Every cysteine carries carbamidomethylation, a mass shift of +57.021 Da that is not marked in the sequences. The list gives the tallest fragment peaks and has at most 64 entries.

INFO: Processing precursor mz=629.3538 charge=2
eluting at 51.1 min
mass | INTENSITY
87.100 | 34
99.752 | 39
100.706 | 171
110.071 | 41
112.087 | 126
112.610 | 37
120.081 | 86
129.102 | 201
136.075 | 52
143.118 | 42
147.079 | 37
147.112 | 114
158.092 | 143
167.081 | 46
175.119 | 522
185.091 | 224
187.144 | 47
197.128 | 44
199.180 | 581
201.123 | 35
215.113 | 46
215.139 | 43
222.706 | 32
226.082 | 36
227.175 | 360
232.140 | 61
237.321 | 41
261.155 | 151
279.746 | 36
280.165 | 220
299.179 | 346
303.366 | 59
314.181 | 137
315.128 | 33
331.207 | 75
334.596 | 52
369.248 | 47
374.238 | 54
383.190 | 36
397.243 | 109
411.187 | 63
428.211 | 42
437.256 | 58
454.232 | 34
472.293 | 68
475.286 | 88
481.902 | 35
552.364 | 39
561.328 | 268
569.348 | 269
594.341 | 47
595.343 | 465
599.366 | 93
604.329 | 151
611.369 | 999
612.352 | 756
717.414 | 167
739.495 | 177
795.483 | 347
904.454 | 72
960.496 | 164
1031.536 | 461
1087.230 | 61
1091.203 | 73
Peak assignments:
y1-H2O+	129.102
y1+	147.112
a2+	199.180
b2+	227.175
y2+	261.155
internal ANE	315.128
y3+	374.238
internal LANE	428.211
y4+	475.286
y5+	604.329
y6+	717.414
y8+	960.496
y9+	1031.536
Peptide call: LLANELETLNK
Estimated confidence: very strong, 99%
Not ruled out: none
Molecular formula: C55H96N14O19
Monoisotopic mass: 1256.6976 Da
Precursor mass error: -3.6 ppm
Cleavages seen: 8 of 10
Taxon: Schistosoma mansoni
Measured neutral mass: 1256.693 Da
Order taken from the database: N4-E5

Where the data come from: Biological source: Schistosoma mansoni. The sample: material: esophageal fragment of adult worm; time: adult, 45 days after mouse infection. The enzyme used for digestion was trypsin. Mass spectrometer: Q Exactive HF.